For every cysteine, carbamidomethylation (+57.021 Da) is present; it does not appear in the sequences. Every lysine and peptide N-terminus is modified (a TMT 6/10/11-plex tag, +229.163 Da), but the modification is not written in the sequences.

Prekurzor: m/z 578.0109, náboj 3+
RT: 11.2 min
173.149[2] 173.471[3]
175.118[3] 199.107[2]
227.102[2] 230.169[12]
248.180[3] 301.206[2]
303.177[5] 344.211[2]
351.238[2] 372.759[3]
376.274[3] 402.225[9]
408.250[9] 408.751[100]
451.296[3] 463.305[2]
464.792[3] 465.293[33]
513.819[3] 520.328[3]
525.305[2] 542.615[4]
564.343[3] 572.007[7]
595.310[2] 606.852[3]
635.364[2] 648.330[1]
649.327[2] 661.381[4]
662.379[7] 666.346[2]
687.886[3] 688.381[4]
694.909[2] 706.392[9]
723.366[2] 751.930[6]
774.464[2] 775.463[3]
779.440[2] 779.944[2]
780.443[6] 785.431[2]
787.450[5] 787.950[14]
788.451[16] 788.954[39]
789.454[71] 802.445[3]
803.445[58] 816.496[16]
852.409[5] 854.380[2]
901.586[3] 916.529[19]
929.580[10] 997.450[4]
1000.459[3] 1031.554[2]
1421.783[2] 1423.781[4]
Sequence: NKDIPEGGSK
Confidence: 0.99
Elemental formula: C67[13C]12H133N16[15N]3O23 | Share of listed intensity explained: 55% | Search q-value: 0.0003 | Protein's organism: Chaetomium thermophilum
Fragment matches: y1 (376.274); y2 (463.305); y3 (520.328); y5 (706.392); y6 (803.445); y6++ (402.225); y7 (916.529); y8 (1031.554); y9++ (694.909); b1 (344.211); b2++ (351.238); b3 (816.496); b3++ (408.751); b4 (929.580); b4++ (465.293); b5++ (513.819); b7++ (606.852); b8++ (635.364); y5-H2O (688.381); y6-H2O (785.431); a4 (901.586); p-H2O+++ (572.007); int. PE-CO (199.107); int. PE (227.102); whole tag (230.169)
Another precursor seems to contribute: AYMAGEQR (2+, m/z 577.79): y1 (175.118); y2 (303.177); b3 (595.310); b4 (666.346); b5 (723.366); b6 (852.409); y7 (854.380)

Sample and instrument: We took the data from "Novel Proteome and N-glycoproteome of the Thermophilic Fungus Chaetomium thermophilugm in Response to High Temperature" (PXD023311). The sample derives from Thermochaetoides thermophila. Sample details: strain: CGMCC 3.17990; material: mycelium; medium: CCM medium; time: 3 days growth; temperature: 30, 50 and 55 °C mixed in one TMT set; fraction: 17. Digest: trypsin. Fragmentation was carried out by HCD, with Q Exactive Plus as the instrument.